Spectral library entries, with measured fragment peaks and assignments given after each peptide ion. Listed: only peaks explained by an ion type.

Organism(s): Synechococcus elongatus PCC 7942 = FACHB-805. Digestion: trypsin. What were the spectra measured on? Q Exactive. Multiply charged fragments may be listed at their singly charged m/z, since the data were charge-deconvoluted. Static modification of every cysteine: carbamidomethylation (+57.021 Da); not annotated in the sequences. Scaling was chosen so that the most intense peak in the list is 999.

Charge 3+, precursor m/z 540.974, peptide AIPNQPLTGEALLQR
131.082	19	internal TG-CO
141.065	39	internal TG-H2O
157.133	999	a2
158.092	18	y1-NH3
159.077	83	internal TG
175.119	197	y1
183.149	90	internal IP-CO
184.108	52	internal PN-CO
185.128	235	b2
187.071	129	internal GE
211.144	40	internal IP
212.103	388	internal PN
242.150	28	internal LQ
243.109	74	internal NQ
258.108	54	internal GEA
286.151	89	y2-NH3
288.119	47	internal TGE
303.178	207	y2
359.156	24	internal TGEA
399.233	29	y3-NH3
416.262	422	y3
437.215	131	internal PNQP
524.284	41	b5
529.345	303	y4
550.298	114	internal PNQPL
600.383	334	y5
651.346	26	internal PNQPLT
729.428	51	y6
786.444	300	y7
887.493	311	y8
1000.580	21	y9
1079.614	22	y10-H2O
1097.632	337	y10
Chance of being right: 99%

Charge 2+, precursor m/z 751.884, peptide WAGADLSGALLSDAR
129.065	114	internal AG
159.091	674	immonium W
173.128	76	internal LS-CO
175.119	252	y1
199.180	62	internal LL-CO
201.123	169	internal LS
216.098	74	internal SGA
227.175	58	internal LL
230.129	455	a2
244.093	144	internal GAD
246.156	908	y2
258.123	344	b2
315.147	351	b3
329.181	67	internal LSGA
361.183	68	y3
448.215	121	y4
561.298	116	y5
674.381	163	y6
745.426	79	y7
802.441	543	y8
889.472	999	y9
1002.563	204	y10
1117.589	374	y11
1245.643	439	y13
1316.681	163	y14
Chance of being right: 99%

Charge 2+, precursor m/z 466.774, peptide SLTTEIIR
173.128	999	a2
175.119	144	y1
201.123	194	b2
271.176	59	y2-NH3
288.203	44	y2
401.286	137	y3
530.330	155	y4
631.376	262	y5
732.425	655	y6
Chance of being right: 99%